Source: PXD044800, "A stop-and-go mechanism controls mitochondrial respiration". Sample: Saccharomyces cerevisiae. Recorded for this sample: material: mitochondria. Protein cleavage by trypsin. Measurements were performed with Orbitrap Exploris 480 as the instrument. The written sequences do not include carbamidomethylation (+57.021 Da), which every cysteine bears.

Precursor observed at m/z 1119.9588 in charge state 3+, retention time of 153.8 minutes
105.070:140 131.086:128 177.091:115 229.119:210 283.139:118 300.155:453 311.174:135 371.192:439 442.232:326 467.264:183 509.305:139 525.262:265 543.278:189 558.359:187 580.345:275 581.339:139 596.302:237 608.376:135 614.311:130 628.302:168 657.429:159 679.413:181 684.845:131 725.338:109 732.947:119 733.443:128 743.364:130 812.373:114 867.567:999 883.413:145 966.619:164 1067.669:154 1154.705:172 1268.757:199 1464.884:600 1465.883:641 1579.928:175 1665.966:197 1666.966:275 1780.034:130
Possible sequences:
1. DLAAATAESAPNAAILVISNPVNSTVPIVAQVLK (prob. 90%)
Formula: C149H253N39O48
Organism: Saccharomyces cerevisiae
Precursor neutral mass: 3356.855 Da
Order not shown by the fragments: D1-L2, S9-I18, S19-N20, P21-V22, P27-I28, A30-K34
Fragment matches:
y5 558.359
y6 657.429
y8 867.567
y9 966.619
y10 1067.669
y11 1154.705
y12 1268.757
y14 1464.884
y14^2 732.947
y16 1665.966
b2 229.119
b3 300.155
b4 371.192
b5 442.232
b6 543.278
b7 614.311
b8 743.364
b6-18 525.262
b7-18 596.302
b8-18 725.338
b9-18 812.373
b10-18 883.413
internal APN 283.139
internal NPV 311.174
internal PNAAI 467.264
internal PIVAQ 509.305
internal PNAAIL 580.345
internal PIVAQV 608.376
y14^2 iso1 733.443
y14 iso1 1465.883
y16 iso1 1666.966